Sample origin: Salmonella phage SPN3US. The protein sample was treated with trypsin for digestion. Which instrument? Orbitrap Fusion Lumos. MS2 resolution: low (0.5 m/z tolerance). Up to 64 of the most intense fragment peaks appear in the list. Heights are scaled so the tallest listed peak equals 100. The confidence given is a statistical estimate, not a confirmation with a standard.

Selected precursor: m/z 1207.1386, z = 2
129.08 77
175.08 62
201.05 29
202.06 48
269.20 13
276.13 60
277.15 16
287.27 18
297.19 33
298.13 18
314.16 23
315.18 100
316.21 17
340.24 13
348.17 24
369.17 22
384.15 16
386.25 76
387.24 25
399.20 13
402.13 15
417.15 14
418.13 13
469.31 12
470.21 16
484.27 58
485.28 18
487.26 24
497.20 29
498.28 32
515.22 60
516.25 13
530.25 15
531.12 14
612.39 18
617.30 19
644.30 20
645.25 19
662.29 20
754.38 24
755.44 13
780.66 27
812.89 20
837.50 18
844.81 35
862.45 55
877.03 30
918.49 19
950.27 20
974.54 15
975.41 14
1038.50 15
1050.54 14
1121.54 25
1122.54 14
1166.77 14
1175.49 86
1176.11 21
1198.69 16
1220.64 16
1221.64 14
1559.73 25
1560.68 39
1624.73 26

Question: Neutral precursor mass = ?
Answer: The expression (m/z − 1.00728) × 2 evaluates to 2412.263 Da.

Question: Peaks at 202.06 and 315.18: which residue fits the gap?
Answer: A gap of 113.12 fits leucine or isoleucine (L/I), residue mass 113.08.

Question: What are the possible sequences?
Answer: NSIAEFKPEIVFHM[Oxidation]AAQPLVR [0.99]

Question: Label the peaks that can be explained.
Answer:
175.08 y1+
387.24 y3+
484.27 y4+
612.39 y5+
754.38 y7+
1038.50 y9+
812.89 y14++
950.27 y16++
1050.54 y18++
202.06 b2+
315.18 b3+
386.25 b4+
515.22 b5+
662.29 b6+
297.19 b3-H2O+
369.17 b4-NH3+
497.20 b5-H2O+
498.28 b5-NH3+
644.30 b6-H2O+
287.27 a3+
487.26 a5+
485.28 y4+ M+1
516.25 b5+ M+1
755.44 y7+ M+1

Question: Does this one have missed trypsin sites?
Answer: Zero missed sites.

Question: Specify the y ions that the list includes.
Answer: y1, y3, y4, y5, y7, y9, y14, y16 and y18.

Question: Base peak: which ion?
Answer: mz=315.18; ion=b3+; description=the first 3 residues (NSI), charge 1+